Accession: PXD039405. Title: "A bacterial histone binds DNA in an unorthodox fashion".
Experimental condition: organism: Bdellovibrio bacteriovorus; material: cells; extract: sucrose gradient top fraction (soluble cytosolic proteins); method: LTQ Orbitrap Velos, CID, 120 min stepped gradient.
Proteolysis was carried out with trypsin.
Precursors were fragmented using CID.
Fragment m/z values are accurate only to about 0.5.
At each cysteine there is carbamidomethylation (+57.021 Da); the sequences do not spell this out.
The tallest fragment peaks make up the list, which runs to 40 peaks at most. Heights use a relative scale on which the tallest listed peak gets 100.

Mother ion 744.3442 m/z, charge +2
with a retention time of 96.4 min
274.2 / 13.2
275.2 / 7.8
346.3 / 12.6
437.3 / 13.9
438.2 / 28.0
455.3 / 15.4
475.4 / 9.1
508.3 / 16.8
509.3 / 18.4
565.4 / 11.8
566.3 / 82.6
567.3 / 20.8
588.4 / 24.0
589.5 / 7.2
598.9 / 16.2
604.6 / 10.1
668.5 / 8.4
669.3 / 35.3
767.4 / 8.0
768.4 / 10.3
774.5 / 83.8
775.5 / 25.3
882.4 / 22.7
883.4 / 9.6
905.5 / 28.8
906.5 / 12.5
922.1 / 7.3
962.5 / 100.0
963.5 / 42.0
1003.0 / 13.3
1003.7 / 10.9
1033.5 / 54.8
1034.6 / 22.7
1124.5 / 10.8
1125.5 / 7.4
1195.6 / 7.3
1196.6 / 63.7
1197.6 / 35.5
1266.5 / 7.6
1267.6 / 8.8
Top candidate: QYYAGMADLEAAGK (0.99)
Theoretical neutral mass: 1486.6762 Da
Intensity explained: 88%
From protein: Lipopolysaccharide biosynthesis protein (rffA, Q6MLY2)
Species: Bdellovibrio bacteriovorus
Stretches of unproven order: Q1-Y2, A7-D8, A11-K14
Annotation:
962.5: y10
774.5: y8
566.3: b5-NH3
1196.6: y12
1033.5: y11
963.5: y10 isotope
1197.6: y12 isotope
905.5: y9
438.2: b3-NH3
775.5: y8 isotope
588.4: y6
882.4: b8-H2O
1034.6: y11 isotope
567.3: b5-NH3 isotope
509.3: b4-NH3
508.3: b4-H2O
598.9: y12 2+
455.3: b3
437.3: b3-H2O
274.2: b2-H2O
346.3: y4
906.5: y9 isotope
565.4: b5-H2O
1124.5: b10-H2O
768.4: b7-NH3
475.4: y5
1267.6: b12-NH3
767.4: b7-H2O
1266.5: b12-H2O
1195.6: b11-H2O
589.5: y6 isotope